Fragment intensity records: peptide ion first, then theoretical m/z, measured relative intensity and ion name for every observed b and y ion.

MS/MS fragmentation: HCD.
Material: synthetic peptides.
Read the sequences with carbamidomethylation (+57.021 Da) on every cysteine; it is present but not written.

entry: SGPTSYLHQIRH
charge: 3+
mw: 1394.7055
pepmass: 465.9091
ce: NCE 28
mz_values: [577.807, 527.283, 626.333, 553.320, 145.061, 690.379, 483.767, 156.077, 654.844, 345.693, 425.262, 402.235, 803.464, 312.178, 966.527, 277.164, 1053.559, 343.161, 242.114, 1154.607, 542.775]
intensity_values: [100, 77, 62, 35, 31, 30, 23, 23, 23, 20, 15, 15, 13, 9, 4, 4, 4, 3, 3, 2, 1]
ion: ["y9(2+)", "y8(2+)", "y10(2+)", "y4", "b2", "y5", "y7(2+)", "y1", "y11(2+)", "y5(2+)", "y3", "y6(2+)", "y6", "y2", "y7", "y4(2+)", "y8", "b4", "b3", "y9", "b10(2+)"]

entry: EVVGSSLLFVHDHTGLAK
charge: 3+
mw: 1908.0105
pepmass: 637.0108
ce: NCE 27
mz_values: [791.423, 840.957, 229.118, 719.396, 762.912, 619.338, 675.880, 562.796, 878.448, 977.516, 741.389, 1124.585, 147.113, 626.362, 218.150, 439.728, 328.187, 1237.669, 388.255, 489.262, 785.440]
intensity_values: [100, 68, 27, 23, 23, 14, 11, 9, 8, 5, 4, 4, 4, 3, 3, 3, 3, 2, 2, 1, 1]
ion: ["y15(2+)", "y16(2+)", "b2", "y13(2+)", "y14(2+)", "y11(2+)", "y12(2+)", "y10(2+)", "y8", "y9", "y7", "y10", "y1", "y6", "y2", "y8(2+)", "b3", "y11", "y4", "y9(2+)", "b8"]

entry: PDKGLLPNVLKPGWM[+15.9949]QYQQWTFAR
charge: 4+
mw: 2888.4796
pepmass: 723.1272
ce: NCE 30
mz_values: [680.352, 808.410, 723.695, 624.372, 494.272, 936.469, 895.985, 831.955, 467.771, 393.224, 175.119, 977.516, 511.287, 418.237, 978.483, 341.182, 835.467, 857.893, 1099.532, 758.438, 934.536, 597.659, 246.156, 554.973, 831.435, 850.442, 1047.620, 1041.546, 213.087, 893.141, 524.313, 588.361, 799.412, 756.046, 685.680, 312.689, 361.216, 398.203, 340.679]
intensity_values: [100, 89, 86, 85, 67, 65, 40, 31, 29, 28, 26, 26, 25, 25, 24, 21, 21, 20, 19, 19, 18, 18, 16, 16, 16, 15, 14, 14, 12, 11, 10, 9, 8, 8, 7, 7, 6, 6, 5]
ion: ["y5", "y6", "y17(3+)", "b6", "y4", "y7", "b16(2+)", "b15(2+)", "b9(2+)", "y3", "y1", "b17(2+)", "b5", "b8(2+)", "y15(2+)", "b3", "b8", "y13(2+)", "y8", "b14(2+)", "b9", "b16(3+)", "y2", "b15(3+)", "y20(3+)", "y21(3+)", "b10", "b18(2+)", "b2", "y22(3+)", "b10(2+)", "b11(2+)", "b20(3+)", "y18(3+)", "y16(3+)", "b6(2+)", "b7(2+)", "b4", "y5(2+)"]

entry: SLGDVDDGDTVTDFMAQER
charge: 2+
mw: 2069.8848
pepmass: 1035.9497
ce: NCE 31
mz_values: [997.441, 1599.659, 781.366, 1197.557, 1369.605, 373.172, 1096.509, 1484.632, 896.393, 503.257, 201.123, 634.298, 1312.584, 432.220, 175.119, 1698.728, 304.162, 472.240, 258.145, 1870.776, 587.267, 702.294, 874.342, 1813.755, 975.390, 1074.459]
intensity_values: [100, 66, 59, 56, 52, 42, 38, 35, 33, 31, 30, 24, 22, 16, 15, 12, 11, 10, 7, 7, 5, 4, 3, 2, 2, 2]
ion: ["y8", "y14", "y6", "y10", "y12", "b4", "y9", "y13", "y7", "y4", "b2", "y5", "y11", "y3", "y1", "y15", "y2", "b5", "b3", "y17", "b6", "b7", "b9", "y16", "b10", "b11"]

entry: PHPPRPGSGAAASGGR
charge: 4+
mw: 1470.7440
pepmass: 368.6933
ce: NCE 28
mz_values: [235.119, 376.194, 289.162, 513.267, 477.749, 447.231, 188.601, 429.224, 232.140, 570.797, 215.116, 442.230, 175.119, 224.119, 649.323, 548.786, 518.268]
intensity_values: [100, 80, 41, 22, 17, 17, 15, 12, 9, 9, 8, 7, 5, 5, 5, 4, 4]
ion: ["b2", "y4", "y3", "b11(2+)", "b10(2+)", "y5", "y4(2+)", "b4", "y2", "y13(2+)", "b4(2+)", "b9(2+)", "y1", "y5(2+)", "b15(2+)", "b12(2+)", "y6"]

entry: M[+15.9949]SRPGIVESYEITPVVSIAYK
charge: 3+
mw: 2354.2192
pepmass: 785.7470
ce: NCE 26
mz_values: [876.519, 633.295, 977.567, 1265.583, 438.763, 740.361, 1090.651, 680.398, 886.445, 487.242, 658.334, 689.837, 973.477, 1136.541, 147.113, 1219.693, 581.329, 905.995]
intensity_values: [100, 56, 48, 34, 28, 27, 26, 19, 19, 18, 16, 16, 14, 12, 11, 11, 11, 9]
ion: ["y8", "b11(2+)", "y9", "b11", "y8(2+)", "b13(2+)", "y10", "y6", "b8", "b9(2+)", "b6", "b12(2+)", "b9", "b10", "y1", "y11", "y5", "y16(2+)"]

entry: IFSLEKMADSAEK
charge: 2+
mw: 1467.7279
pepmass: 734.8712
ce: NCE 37
mz_values: [751.329, 261.160, 434.225, 879.424, 620.289, 348.192, 147.113, 1008.467, 1208.583, 276.155, 549.251, 604.795, 678.329, 1121.551, 347.193, 561.279, 1122.550, 590.318, 440.216, 504.737, 849.454, 1355.651, 1035.518, 920.491, 561.779, 461.276]
intensity_values: [100, 89, 85, 73, 66, 65, 61, 59, 50, 33, 28, 28, 27, 21, 20, 10, 9, 8, 8, 6, 6, 6, 5, 3, 2, 2]
ion: ["y7", "b2", "y4", "y8", "y6", "b3", "y1", "y9", "y11", "y2", "y5", "y11(2+)", "y12(2+)", "y10", "y3", "y10(2+)", "b10", "b5", "y8(2+)", "y9(2+)", "b7", "y12", "b9", "b8", "b10(2+)", "b4"]

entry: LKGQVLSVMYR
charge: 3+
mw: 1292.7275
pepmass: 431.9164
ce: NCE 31
mz_values: [655.323, 469.223, 175.119, 568.291, 526.335, 338.182, 768.407, 427.266, 242.186, 726.451, 639.419, 526.781]
intensity_values: [100, 60, 31, 25, 24, 20, 11, 11, 5, 2, 2, 2]
ion: ["y5", "y3", "y1", "y4", "b5", "y2", "y6", "b4", "b2", "b7", "b6", "y9(2+)"]

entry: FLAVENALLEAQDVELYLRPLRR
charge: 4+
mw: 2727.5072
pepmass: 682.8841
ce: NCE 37
mz_values: [175.119, 261.160, 936.029, 879.487, 814.965, 657.904, 332.197, 779.447, 715.417, 992.571, 858.472, 674.351, 543.848, 1085.111, 745.388, 608.370, 1149.632]
intensity_values: [100, 76, 75, 66, 58, 51, 36, 36, 35, 32, 20, 16, 15, 15, 14, 13, 13]
ion: ["y1", "b2", "y15(2+)", "y14(2+)", "y13(2+)", "y10(2+)", "b3", "y12(2+)", "y11(2+)", "y16(2+)", "b8", "b6", "y8(2+)", "y18(2+)", "b7", "y9(2+)", "y19(2+)"]

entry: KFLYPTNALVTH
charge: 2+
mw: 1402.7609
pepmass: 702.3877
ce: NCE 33
mz_values: [156.077, 257.124, 852.457, 552.318, 356.193, 389.255, 1015.521, 469.277, 276.171, 1128.605, 935.499, 1048.583, 654.357, 468.253, 755.405, 426.732, 540.314, 1275.673, 864.461, 1248.699, 508.264]
intensity_values: [100, 30, 24, 13, 11, 9, 8, 7, 7, 5, 4, 4, 4, 3, 3, 3, 2, 2, 2, 2, 1]
ion: ["y1", "y2", "y8", "b4", "y3", "b3", "y9", "y4", "b2", "y10", "b8", "b9", "y6", "b8(2+)", "y7", "y8(2+)", "y5", "y11", "b7", "b11", "y9(2+)"]